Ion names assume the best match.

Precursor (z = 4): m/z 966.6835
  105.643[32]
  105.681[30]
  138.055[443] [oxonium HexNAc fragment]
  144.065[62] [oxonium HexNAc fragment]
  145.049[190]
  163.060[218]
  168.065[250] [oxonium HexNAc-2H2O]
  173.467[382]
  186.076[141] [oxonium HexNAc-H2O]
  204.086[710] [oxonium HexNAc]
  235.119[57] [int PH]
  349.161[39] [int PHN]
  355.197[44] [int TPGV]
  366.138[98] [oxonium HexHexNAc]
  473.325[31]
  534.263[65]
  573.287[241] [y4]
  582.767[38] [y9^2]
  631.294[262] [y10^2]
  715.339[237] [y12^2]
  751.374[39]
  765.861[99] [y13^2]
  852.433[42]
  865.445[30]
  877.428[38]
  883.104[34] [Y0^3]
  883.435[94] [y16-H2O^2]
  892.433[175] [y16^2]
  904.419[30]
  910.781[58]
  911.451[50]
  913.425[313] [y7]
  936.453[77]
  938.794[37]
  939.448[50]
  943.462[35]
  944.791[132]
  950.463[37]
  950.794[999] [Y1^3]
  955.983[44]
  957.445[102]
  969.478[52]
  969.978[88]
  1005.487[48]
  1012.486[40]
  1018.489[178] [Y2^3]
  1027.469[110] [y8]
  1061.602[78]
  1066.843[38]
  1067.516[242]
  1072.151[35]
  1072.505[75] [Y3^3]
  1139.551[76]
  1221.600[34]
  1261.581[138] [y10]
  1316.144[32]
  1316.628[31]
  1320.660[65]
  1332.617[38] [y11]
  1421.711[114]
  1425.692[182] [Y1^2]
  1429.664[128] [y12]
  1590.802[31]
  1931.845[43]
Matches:
- (tmt)-GN(HexNAc2Hex5)FTNTPGVTPAPHNPQDHFNR, probability 90%
Modifications: a TMT 6/10/11-plex tag on the N-terminus and an N-glycan of composition HexNAc2Hex5 on N2
Chemical formula: C159[13C]4H248N37[15N]O70
Cleavages seen: 9 of 21
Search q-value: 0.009
Taxon: Chaetomium thermophilum

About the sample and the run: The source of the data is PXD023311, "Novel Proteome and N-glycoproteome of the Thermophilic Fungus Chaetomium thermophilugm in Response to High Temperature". The sample was obtained from Thermochaetoides thermophila. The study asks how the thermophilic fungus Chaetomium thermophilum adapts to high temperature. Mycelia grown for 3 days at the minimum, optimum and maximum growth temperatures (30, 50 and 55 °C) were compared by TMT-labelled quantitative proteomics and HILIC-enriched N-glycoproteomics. The sample: strain: CGMCC 3.17990; material: mycelium; medium: CCM medium; time: 3 days growth; temperature: 30, 50 and 55 °C mixed in one TMT set; fraction: 13. Digested with trypsin. The fragmentation method was HCD, and the measurements were made on Q Exactive Plus.